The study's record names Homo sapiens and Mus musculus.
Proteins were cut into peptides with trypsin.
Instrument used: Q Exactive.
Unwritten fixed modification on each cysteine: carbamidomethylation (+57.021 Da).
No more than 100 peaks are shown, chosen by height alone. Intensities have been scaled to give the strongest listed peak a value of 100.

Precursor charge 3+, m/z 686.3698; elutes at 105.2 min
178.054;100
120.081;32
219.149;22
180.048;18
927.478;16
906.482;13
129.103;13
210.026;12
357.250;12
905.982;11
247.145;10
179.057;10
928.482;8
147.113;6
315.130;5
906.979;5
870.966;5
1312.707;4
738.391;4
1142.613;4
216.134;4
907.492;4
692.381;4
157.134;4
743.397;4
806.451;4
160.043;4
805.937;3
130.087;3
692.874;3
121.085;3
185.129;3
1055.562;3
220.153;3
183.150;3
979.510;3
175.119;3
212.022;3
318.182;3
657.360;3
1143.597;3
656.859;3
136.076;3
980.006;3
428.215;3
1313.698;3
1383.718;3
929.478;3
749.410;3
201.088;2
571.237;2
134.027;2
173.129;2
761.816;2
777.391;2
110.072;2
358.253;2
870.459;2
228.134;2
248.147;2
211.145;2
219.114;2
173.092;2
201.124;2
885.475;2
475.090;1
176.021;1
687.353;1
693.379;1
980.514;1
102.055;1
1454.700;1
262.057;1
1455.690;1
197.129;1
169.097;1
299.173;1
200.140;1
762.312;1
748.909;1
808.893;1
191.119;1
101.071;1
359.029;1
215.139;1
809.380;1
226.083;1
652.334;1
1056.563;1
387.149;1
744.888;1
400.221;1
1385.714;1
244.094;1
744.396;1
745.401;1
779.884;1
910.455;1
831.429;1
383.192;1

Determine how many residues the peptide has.
Residue count: 20.

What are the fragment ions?
imm(E)	102.055
imm(F)	120.081
imm(F) iso1	121.085
y1-18	129.103
y1-17	130.087
y1	147.113
a2	219.149
a2 iso1	220.153
b2	247.145
b2 iso1	248.147
internal-NLA	299.173
internal-AEN	315.130
b3	318.182
y3	357.250
y3 iso1	358.253
internal-PSSD	387.149
internal-SKPS	400.221
internal-AENL	428.215
internal-PSPSSD	571.237
y13^2	656.859
y13^2 iso1	657.360
y14^2	692.381
y7	743.397
y7 iso1	744.396
y15^2	748.909
y16^2	805.937
y17^2	870.459
y18^2	905.982
y18^2 iso1	906.482
y18^2 iso2	906.979
y9-17	910.455
y9	927.478
y9 iso1	928.482
y9 iso2	929.478
y19^2	979.510
y19^2 iso1	980.006
y19^2 iso2	980.514
y10	1055.562
y10 iso1	1056.563
y11	1142.613
y13	1312.707

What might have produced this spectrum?
VFAENLAGLSKPSPSSDPIK
Certainty: confident, 99%
Could also be: none in contention

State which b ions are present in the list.
b2 and b3.

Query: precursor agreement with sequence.
The m/z should be 686.3686 in theory, so the error is +1.7 ppm.